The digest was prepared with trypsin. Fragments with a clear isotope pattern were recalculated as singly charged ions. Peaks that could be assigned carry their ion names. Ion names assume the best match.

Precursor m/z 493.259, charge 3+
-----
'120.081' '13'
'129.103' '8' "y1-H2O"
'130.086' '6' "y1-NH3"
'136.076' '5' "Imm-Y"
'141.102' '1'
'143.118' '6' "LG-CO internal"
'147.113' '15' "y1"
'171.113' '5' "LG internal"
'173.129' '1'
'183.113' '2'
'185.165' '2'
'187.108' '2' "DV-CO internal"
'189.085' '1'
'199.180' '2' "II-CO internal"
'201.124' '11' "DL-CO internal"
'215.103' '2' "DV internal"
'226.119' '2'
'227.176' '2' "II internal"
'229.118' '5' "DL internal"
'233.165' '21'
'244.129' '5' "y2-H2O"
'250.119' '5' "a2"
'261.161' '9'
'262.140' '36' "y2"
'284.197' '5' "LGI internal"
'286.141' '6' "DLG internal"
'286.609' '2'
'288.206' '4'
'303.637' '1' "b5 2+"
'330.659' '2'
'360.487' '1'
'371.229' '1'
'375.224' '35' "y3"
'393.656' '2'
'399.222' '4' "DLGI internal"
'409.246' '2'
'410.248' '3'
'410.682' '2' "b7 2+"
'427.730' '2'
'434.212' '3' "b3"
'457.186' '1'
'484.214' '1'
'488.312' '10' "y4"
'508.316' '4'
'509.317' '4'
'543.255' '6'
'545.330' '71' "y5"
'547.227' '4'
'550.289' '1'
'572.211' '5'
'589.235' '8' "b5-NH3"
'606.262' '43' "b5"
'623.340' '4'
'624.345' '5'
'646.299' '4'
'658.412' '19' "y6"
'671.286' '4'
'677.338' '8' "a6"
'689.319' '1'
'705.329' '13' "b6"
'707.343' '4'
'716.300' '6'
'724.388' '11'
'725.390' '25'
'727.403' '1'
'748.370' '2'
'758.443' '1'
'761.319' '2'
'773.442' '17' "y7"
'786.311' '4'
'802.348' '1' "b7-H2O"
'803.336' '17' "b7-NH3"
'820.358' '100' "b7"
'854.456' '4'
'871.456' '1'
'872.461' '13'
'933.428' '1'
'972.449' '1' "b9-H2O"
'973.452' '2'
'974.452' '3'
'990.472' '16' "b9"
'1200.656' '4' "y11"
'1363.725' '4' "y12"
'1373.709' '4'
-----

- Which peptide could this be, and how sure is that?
  NYRGDVDLGIIDK
Conf.: almost certain, 99%
Competing matches: nothing close

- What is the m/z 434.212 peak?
  At m/z 434.212: b3, corresponding to the first 3 residues (NYR), charge 1+.

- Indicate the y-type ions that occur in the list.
  y1, y2, y3, y4, y5, y6, y7, y11 and y12.

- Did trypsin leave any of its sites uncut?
  1, C-terminal to R3.